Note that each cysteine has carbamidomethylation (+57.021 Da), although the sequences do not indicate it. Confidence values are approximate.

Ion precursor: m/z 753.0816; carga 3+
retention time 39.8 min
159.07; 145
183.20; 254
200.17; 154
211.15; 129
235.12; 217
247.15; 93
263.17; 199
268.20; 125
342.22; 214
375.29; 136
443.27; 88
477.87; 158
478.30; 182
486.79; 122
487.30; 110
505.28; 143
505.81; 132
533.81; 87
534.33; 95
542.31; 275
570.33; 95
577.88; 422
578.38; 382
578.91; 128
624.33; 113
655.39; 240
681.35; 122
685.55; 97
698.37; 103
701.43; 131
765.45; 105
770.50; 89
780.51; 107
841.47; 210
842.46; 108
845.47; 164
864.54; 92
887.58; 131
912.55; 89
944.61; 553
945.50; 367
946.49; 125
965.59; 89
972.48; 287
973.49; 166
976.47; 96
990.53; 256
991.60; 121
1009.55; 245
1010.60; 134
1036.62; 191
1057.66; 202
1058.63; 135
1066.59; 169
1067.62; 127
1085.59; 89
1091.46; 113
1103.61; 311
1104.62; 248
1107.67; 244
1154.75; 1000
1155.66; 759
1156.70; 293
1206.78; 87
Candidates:
1) VYAKPDQTSLPLGWNLVVEK - high
Modifications: none | Theoretical neutral mass: 2256.2154 Da | Mass error: +3.3 ppm | Explained intensity: 47% | Protein: histidine kinase (Nmar_1076, A9A4J4) | Protein's organism: Nitrosopumilus maritimus | Precursor neutral mass: 2256.223 Da | Residues whose order the peaks leave open: V1-Y2, A3-S9, N15-V17, V18-K20
Marked peaks:
- 1154.75: y10
- 1155.66: y10 isotope
- 944.61: y8
- 577.88: y10++
- 945.50: y8 isotope
- 1103.61: b10
- 972.48: b9-H2O
- 542.31: b5-NH3
- 990.53: b9
- 1104.62: b10 isotope
- 235.12: a2
- 1057.66: y9
- 263.17: b2
- 159.07: Imm-W
- 375.29: y3
- 1058.63: y9 isotope
- 701.43: y6
- 887.58: y7
- 1085.59: b10-H2O

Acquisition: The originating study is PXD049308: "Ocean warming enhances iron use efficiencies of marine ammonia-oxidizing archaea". The specimen is from Nitrosopumilus maritimus SCM1. The study asks how growth temperature and iron availability interact to shape iron requirements and iron use efficiency in the marine ammonia-oxidizing archaeon Nitrosopumilus maritimus SCM1. Cultures were grown at 23, 27 and 32 °C under low-iron (250 nM) and high-iron (1.25 µM) conditions, and whole-cell proteomes were compared. Sample details: strain: SCM1; material: whole cells; medium: trace metal clean medium with 1 mM ammonia. The digestion used trypsin. Recorded on Orbitrap Fusion. Expect fragment mass errors of up to 0.5 m/z.